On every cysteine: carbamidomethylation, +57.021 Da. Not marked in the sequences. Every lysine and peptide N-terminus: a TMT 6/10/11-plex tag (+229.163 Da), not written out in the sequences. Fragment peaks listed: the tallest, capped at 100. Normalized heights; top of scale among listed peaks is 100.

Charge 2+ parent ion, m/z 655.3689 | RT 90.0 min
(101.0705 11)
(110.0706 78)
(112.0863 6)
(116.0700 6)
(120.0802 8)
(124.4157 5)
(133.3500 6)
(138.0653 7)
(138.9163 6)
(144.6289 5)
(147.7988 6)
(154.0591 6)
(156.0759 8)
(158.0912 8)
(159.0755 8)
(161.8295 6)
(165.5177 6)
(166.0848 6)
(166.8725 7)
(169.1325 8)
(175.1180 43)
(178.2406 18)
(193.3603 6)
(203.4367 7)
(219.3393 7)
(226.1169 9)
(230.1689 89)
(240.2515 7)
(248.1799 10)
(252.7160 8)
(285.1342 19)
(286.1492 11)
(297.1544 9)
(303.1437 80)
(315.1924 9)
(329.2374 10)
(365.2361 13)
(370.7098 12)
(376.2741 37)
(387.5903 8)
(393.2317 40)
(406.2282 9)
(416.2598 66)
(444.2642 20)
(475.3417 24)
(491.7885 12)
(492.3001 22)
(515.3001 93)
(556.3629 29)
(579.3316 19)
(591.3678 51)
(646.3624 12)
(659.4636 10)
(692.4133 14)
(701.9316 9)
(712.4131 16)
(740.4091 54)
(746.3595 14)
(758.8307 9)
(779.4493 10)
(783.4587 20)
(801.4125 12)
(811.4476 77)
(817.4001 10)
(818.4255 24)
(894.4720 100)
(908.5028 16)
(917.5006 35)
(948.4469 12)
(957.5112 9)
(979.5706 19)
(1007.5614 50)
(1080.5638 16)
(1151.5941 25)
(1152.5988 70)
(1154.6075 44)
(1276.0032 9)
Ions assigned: y1 +R = 175.1180, y3 +LQ = 416.2598, y7 = 818.4255, y8 +V = 917.5006, b1 +Y = 393.2317, b2 +V = 492.3001, b3 +S = 579.3316, b4 +L = 692.4133, b5 +S = 779.4493, b6 +D = 894.4720, b7 +L = 1007.5614, y1-NH3 = 158.0912, y2-NH3 = 286.1492, y7-NH3 = 801.4125, a1 = 365.2361, precursor-H2O^2+ = 646.3624, immonium Q = 101.0705, immonium R-NH3 = 112.0863, whole tag = 230.1689
Matches: {"YVSLSDLQR": "firm"}
Modified residues: only the fixed ones | Formula: C55[13C]4H97N14[15N]O18 | Mass error: -0.6 ppm | Taxon: Felis catus

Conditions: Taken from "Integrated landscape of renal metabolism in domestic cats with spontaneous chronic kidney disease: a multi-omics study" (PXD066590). organism=Felis catus. The proteins had been digested by trypsin. The mass spectrometer was Orbitrap Fusion Lumos.